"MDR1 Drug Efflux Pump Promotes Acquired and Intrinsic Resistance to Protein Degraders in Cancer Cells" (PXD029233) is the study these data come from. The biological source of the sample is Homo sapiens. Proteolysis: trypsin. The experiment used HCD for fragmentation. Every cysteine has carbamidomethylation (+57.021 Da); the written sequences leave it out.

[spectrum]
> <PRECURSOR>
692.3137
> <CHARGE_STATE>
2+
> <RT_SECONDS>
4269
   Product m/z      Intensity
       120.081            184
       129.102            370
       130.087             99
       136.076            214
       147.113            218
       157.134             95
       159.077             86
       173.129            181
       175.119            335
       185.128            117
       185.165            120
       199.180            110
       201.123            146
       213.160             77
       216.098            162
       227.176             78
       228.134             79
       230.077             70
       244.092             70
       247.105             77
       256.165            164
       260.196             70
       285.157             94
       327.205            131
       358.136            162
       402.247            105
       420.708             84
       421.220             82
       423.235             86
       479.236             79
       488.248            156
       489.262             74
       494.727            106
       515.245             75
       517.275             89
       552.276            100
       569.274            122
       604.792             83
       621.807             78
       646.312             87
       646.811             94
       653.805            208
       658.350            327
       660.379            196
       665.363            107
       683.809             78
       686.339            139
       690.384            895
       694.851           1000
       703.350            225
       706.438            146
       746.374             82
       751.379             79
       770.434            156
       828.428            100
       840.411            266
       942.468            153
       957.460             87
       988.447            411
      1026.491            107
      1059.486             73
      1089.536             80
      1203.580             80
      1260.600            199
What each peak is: 175.119: y(1) +R | 402.247: y(3) +NI | 517.275: y(4) +D | 703.350: y(5) +W | 840.411: y(6) +H | 420.708: y(6) 2+ | 1026.491: y(7) +W | 230.077: b(2) +ND | 358.136: b(3) +Q
Peptide candidates:
1) NDQWHWDNIR | 99%
Formula: C61H82N20O18; Mass error: +0.9 ppm; Share of listed intensity explained: 14%; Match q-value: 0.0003; Protein match: Rho-associated protein kinase 2 (ROCK2, O75116); Taxon: Homo sapiens; Order not fixed by the main ion series: N1-D2, N8-I9
Further peaks fit a co-eluting peptide: SALNEVHLVVM(ox)R, charge 2, m/z 692.37; its peaks: 159.077: b(2) | 421.220: y(3) | 515.245: b(5) | 751.379: b(7) | 770.434: y(6)